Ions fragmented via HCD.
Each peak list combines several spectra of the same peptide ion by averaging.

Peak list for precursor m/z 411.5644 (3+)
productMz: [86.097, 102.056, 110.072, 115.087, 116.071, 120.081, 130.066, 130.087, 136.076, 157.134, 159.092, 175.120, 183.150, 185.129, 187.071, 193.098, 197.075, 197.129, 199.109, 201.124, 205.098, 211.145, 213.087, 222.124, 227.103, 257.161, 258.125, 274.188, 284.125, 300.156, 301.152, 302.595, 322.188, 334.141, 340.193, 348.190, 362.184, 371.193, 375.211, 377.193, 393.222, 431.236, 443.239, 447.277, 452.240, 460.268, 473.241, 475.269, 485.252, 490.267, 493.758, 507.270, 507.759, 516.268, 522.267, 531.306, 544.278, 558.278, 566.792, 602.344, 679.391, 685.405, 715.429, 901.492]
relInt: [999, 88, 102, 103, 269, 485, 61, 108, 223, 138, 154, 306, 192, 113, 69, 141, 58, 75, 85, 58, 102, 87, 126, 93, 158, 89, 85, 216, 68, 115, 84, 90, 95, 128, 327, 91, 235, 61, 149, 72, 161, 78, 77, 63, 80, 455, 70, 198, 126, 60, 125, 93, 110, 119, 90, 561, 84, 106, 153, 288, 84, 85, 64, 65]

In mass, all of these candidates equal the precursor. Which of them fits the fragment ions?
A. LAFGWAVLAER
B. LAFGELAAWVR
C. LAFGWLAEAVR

Option: B; peptide: LAFGELAAWVR. Matches among the b and y ions: 4 for A, 8 for B and 4 for C.

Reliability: almost certain
Peak annotations:
86.097,imm. L/I
531.306,y4
120.081,imm. F
460.268,y3
175.120,y1
602.344,y5
274.188,y2
159.092,imm. W
157.134,a2
334.141,internal FGE
516.268,y9-NH3²⁺
300.156,internal GEL
185.129,b2
205.098,internal FG
222.124,y3-NH3²⁺
257.161,y2-NH3
102.056,imm. E
258.125,internal AW
443.239,y3-NH3
187.071,internal GE
901.492,y8
715.429,y6
371.193,internal GELA